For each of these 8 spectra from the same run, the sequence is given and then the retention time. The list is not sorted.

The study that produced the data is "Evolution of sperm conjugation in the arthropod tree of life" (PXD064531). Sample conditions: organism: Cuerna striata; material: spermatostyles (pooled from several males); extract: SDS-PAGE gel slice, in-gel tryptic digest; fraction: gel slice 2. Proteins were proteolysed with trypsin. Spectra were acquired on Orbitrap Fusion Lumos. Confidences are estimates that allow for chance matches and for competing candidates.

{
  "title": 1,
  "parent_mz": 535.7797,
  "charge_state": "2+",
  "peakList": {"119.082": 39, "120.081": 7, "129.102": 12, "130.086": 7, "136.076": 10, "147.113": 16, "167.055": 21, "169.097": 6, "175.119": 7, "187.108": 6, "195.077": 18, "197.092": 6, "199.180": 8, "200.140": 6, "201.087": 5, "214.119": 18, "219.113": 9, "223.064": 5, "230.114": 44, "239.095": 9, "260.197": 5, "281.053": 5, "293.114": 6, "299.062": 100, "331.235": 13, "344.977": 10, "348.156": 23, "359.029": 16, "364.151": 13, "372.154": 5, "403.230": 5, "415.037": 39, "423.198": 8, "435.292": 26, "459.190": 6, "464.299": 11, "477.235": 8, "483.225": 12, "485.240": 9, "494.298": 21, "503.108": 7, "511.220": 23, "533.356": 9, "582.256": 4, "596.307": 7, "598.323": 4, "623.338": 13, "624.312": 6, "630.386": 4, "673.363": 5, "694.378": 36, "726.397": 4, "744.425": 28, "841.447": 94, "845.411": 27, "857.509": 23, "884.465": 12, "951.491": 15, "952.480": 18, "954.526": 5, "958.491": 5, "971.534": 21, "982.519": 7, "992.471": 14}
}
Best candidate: TQFAEYIAK
Assignment confidence: 99%
Fragment matches: 120.081 Imm-F, 129.102 y(1)-H2O, 130.086 y(1)-NH3, 136.076 Imm-Y, 147.113 y(1), 200.140 y(2)-H2O, 230.114 b(2), 331.235 y(3), 348.156 internal FAE, 364.151 internal AEY, 477.235 internal AEYI, 494.298 y(4), 511.220 internal FAEY, 623.338 y(5), 694.378 y(6), 841.447 y(7), 951.491 y(8)-H2O, 952.480 y(8)-NH3
RT: 60.7 min

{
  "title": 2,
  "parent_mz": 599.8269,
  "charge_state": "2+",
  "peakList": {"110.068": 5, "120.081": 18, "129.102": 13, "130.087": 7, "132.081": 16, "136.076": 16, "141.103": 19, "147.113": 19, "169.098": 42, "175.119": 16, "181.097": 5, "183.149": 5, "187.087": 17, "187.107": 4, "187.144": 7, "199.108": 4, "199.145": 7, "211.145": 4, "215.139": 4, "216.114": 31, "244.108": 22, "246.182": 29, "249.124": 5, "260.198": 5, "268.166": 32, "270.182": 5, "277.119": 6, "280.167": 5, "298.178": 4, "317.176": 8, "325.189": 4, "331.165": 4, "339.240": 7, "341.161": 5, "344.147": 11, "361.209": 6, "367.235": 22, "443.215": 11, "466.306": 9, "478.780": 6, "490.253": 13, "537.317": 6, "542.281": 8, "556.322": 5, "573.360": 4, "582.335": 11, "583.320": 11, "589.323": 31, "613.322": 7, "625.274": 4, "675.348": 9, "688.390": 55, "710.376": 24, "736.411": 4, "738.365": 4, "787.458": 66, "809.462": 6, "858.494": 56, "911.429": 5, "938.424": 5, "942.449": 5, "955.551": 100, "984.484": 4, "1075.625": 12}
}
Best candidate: GWPAVVVEDVK
Assignment confidence: 99%
Fragment matches: 129.102 y(1)-H2O, 130.087 y(1)-NH3, 141.103 internal PA-CO, 147.113 y(1), 169.098 internal PA, 199.145 internal VV, 216.114 a(2), 244.108 b(2), 246.182 y(2), 268.166 internal PAV, 270.182 internal AVV, 341.161 b(3), 344.147 internal VED, 361.209 y(3), 367.235 internal PAVV, 443.215 internal VVED, 466.306 internal PAVVV, 490.253 y(4), 589.323 y(5), 688.390 y(6), 787.458 y(7), 858.494 y(8), 955.551 y(9)
RT: 80.5 min

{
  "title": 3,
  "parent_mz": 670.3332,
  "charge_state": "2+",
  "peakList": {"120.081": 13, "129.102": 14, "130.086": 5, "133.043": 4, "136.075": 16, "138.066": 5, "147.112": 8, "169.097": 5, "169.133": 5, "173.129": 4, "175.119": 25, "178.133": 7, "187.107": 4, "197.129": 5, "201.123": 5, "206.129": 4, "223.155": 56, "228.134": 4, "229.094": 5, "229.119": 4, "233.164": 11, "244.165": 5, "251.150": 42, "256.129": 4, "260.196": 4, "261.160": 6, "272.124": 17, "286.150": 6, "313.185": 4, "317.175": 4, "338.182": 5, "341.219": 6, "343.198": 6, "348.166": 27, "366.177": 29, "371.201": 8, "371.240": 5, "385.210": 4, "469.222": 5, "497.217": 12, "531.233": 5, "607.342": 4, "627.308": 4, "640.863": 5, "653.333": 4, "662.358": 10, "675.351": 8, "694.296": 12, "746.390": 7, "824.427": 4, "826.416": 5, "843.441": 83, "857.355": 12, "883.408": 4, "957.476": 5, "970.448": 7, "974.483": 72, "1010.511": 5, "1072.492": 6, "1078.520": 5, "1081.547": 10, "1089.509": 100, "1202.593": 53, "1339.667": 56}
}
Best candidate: HLDMPASWVQR
Assignment confidence: 99%
Fragment matches: 169.097 internal PA, 175.119 y(1), 201.123 internal LD-CO, 223.155 a(2), 228.134 internal VQ, 229.119 internal LD, 251.150 b(2), 256.129 internal PAS, 286.150 y(2)-NH3, 338.182 y(5)++, 348.166 b(3)-H2O, 366.177 b(3), 469.222 a(4), 497.217 b(4), 675.351 y(5), 746.390 y(6), 826.416 y(7)-NH3, 843.441 y(7), 974.483 y(8), 1072.492 y(9)-NH3, 1089.509 y(9), 1202.593 y(10)
RT: 69.9 min

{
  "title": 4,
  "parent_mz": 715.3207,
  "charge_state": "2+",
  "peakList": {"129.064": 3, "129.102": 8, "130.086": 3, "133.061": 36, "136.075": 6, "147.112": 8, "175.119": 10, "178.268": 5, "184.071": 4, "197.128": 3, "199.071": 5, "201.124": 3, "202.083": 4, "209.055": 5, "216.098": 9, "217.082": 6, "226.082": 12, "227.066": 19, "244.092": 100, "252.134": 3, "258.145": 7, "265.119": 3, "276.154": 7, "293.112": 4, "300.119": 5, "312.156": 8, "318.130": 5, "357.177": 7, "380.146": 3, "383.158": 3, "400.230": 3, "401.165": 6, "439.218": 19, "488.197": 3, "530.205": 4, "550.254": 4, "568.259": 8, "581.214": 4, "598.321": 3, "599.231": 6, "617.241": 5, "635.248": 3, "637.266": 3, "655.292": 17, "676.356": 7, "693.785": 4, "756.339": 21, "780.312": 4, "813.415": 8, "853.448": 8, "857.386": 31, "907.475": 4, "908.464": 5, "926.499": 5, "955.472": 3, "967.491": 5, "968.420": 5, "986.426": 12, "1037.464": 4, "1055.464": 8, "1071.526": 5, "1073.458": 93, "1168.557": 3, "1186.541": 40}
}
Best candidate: DQISETTSEYEK
Assignment confidence: 99%
Fragment matches: 129.102 y(1)-H2O, 130.086 y(1)-NH3, 136.075 Imm-Y, 147.112 y(1), 199.071 internal SE-H2O, 201.124 internal IS, 216.098 a(2), 217.082 internal SE, 226.082 b(2)-H2O, 227.066 b(2)-NH3, 244.092 b(2), 258.145 y(2)-H2O, 265.119 internal EY-CO, 276.154 y(2), 293.112 internal EY, 300.119 internal SET-H2O, 318.130 internal SET, 357.177 b(3), 380.146 internal SEY, 439.218 y(3), 550.254 y(4)-H2O, 568.259 y(4), 655.292 y(5), 756.339 y(6), 857.386 y(7), 968.420 y(8)-H2O, 986.426 y(8), 1073.458 y(9), 1186.541 y(10)
RT: 50.2 min

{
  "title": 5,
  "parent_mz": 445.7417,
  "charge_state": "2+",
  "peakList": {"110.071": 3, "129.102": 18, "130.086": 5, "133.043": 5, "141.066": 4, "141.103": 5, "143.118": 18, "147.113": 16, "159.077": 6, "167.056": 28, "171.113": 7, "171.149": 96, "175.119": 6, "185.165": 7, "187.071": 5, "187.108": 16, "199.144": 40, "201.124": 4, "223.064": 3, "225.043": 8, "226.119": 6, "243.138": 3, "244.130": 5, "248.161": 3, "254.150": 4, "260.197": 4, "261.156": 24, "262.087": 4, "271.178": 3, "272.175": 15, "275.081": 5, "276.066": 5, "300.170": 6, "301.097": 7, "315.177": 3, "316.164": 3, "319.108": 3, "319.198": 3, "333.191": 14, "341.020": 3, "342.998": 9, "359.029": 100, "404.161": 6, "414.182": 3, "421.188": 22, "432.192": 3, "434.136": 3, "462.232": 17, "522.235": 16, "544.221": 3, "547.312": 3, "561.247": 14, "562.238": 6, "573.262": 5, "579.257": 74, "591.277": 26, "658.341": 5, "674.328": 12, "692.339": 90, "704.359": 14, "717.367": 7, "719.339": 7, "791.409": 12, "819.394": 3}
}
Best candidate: VVIGTC[Carbamidomethyl]NK
Assignment confidence: 99%
Fragment matches: 129.102 y(1)-H2O, 130.086 y(1)-NH3, 133.043 Imm-C(cam), 141.066 internal GT-H2O, 143.118 internal IG-CO, 147.113 y(1), 159.077 internal GT, 171.113 internal IG, 171.149 a(2), 199.144 b(2), 244.130 y(2)-NH3, 261.156 y(2), 262.087 internal TC[Carbamidomethyl], 275.081 internal C[Carbamidomethyl]N, 301.097 internal GTC[Carbamidomethyl]-H2O, 319.108 internal GTC[Carbamidomethyl], 404.161 y(3)-NH3, 421.188 y(3), 432.192 internal IGTC[Carbamidomethyl], 522.235 y(4), 561.247 y(5)-H2O, 579.257 y(5), 674.328 y(6)-H2O, 692.339 y(6), 791.409 y(7)
RT: 32.8 min

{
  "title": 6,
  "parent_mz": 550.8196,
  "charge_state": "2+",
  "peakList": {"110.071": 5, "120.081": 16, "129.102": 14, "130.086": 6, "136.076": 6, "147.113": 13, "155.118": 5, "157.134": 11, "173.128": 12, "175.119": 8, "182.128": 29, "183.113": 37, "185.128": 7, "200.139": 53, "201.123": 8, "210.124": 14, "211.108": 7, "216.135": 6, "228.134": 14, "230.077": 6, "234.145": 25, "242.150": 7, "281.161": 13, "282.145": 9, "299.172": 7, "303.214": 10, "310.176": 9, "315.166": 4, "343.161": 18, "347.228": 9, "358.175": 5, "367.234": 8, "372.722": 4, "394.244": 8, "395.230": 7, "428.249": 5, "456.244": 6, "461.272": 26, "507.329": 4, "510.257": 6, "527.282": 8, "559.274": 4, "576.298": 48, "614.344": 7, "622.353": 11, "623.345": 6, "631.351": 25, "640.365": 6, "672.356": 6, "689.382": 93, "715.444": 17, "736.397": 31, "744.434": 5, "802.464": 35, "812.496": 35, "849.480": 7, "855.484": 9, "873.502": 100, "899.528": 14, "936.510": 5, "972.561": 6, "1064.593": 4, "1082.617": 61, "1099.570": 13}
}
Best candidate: QVALLDNLSK
Assignment confidence: 99%
Fragment matches: 129.102 y(1)-H2O, 130.086 y(1)-NH3, 147.113 y(1), 157.134 internal AL-CO, 173.128 internal LS-CO, 183.113 internal LS-H2O, 185.128 internal AL, 200.139 a(2), 201.123 internal LS, 210.124 b(2)-H2O, 211.108 b(2)-NH3, 216.135 y(2)-H2O, 228.134 b(2), 230.077 internal DN, 234.145 y(2), 281.161 b(3)-H2O, 282.145 b(3)-NH3, 299.172 b(3), 315.166 internal NLS, 343.161 internal LDN, 347.228 y(3), 394.244 b(4)-H2O, 395.230 b(4)-NH3, 428.249 y(8)-H2O++, 456.244 internal LLDN, 461.272 y(4), 507.329 b(5)-H2O, 559.274 y(5)-NH3, 576.298 y(5), 622.353 b(6)-H2O, 623.345 b(6)-NH3, 640.365 b(6), 672.356 y(6)-NH3, 689.382 y(6), 736.397 b(7)-H2O, 802.464 y(7), 849.480 b(8)-H2O, 873.502 y(8), 936.510 b(9)-H2O
RT: 70.9 min

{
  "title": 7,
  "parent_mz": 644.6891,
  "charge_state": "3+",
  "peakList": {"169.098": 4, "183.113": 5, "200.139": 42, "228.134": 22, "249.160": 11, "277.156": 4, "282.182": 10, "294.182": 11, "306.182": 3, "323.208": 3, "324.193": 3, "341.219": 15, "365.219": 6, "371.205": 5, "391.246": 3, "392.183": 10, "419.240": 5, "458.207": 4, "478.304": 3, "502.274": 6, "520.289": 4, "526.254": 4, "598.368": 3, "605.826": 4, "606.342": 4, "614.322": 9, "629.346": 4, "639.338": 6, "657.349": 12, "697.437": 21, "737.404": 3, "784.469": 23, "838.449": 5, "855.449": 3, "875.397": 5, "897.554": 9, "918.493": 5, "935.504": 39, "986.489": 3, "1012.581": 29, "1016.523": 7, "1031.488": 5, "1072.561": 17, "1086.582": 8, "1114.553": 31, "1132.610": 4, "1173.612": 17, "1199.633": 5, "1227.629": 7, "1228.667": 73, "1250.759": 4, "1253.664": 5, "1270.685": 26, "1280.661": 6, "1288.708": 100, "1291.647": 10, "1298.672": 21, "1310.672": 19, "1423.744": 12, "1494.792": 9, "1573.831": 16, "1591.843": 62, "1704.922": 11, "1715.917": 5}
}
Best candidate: NLLPALHTHPTMQLAFK
Assignment confidence: 99%
Fragment matches: 183.113 y(3)++, 200.139 a(2), 228.134 b(2), 277.156 y(2)-NH3, 282.182 internal LPA, 294.182 y(2), 323.208 b(3)-H2O, 324.193 b(3)-NH3, 341.219 b(3), 365.219 y(3), 419.240 internal PALH, 458.207 internal PTMQ, 478.304 y(4), 520.289 internal PALHT, 657.349 internal PALHTH, 737.404 y(6), 838.449 y(7), 935.504 y(8), 1072.561 y(9), 1173.612 y(10), 1310.672 y(11), 1423.744 y(12), 1494.792 y(13), 1573.831 y(14)-H2O, 1591.843 y(14), 1704.922 y(15)
RT: 87.6 min

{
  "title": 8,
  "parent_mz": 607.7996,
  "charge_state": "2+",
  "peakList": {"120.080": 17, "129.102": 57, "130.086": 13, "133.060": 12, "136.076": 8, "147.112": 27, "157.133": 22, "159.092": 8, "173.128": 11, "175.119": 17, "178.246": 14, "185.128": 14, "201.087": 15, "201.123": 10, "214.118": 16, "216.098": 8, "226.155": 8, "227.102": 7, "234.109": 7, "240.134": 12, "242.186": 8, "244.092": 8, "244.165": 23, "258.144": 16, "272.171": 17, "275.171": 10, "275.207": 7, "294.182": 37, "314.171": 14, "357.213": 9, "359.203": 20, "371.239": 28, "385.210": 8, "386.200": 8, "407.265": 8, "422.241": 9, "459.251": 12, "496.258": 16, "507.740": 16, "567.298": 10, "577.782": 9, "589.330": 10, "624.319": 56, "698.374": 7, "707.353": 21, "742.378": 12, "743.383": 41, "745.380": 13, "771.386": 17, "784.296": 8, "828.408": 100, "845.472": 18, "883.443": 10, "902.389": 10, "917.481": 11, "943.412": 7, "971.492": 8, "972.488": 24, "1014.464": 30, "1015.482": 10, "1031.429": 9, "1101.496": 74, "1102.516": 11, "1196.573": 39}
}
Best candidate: LSGEGFGAHSPR
Assignment confidence: 99%
Fragment matches: 120.080 Imm-F, 173.128 a(2), 175.119 y(1), 201.123 b(2), 240.134 b(3)-H2O, 244.092 internal GEG, 258.144 b(3), 272.171 y(2), 359.203 y(3), 386.200 y(7)++, 496.258 y(4), 507.740 y(10)++, 567.298 y(5), 624.319 y(6), 771.386 y(7), 828.408 y(8), 1014.464 y(10), 1101.496 y(11)
RT: 40.2 min